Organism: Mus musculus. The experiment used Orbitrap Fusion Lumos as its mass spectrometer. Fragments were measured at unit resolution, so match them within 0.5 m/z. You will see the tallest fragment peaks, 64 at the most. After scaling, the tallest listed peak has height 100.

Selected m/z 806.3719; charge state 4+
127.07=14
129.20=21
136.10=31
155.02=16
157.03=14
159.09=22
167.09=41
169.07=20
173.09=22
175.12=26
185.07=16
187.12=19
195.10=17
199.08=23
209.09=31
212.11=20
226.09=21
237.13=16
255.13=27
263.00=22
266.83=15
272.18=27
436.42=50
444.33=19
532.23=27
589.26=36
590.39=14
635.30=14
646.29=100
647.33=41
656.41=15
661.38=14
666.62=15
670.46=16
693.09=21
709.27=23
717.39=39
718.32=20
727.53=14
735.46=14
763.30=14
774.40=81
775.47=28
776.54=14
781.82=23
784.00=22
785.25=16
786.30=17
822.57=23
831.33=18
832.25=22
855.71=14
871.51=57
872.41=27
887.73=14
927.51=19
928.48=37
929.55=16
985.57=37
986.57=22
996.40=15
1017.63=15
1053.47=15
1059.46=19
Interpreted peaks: none
Best hit: unknown